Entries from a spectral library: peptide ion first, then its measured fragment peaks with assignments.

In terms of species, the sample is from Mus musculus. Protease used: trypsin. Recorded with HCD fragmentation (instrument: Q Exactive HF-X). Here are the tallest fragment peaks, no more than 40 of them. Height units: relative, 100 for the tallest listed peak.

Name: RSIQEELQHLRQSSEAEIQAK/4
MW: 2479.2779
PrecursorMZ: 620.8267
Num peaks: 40
203.121 15
218.149 9 y2
231.117 8
240.134 18
319.140 8
485.283 9 b4
499.595 8 y13^3+
500.636 9
532.307 12
587.329 17
607.979 8 b15^3+
614.328 25 b5
616.327 9 prec-H2O^4+
616.571 19 prec-NH3^4+
616.820 15 prec-NH3^4+ isotope
631.656 10 b16^3+
645.395 15
659.372 10 y6
674.671 14 b17^3+
680.368 18 y12^2+
685.402 24
685.902 71
686.404 100
743.368 32 b6
744.359 11
748.895 23 y13^2+
749.916 10
750.451 19
804.407 7 y14-NH3^2+
812.924 13 y14^2+
813.957 10
814.473 15
814.971 37
856.453 10 b7
869.473 8 y15^2+
869.962 7
880.491 8
984.506 13 b8
985.493 7
1011.506 24 b17^2+
Assignment confidence: very strong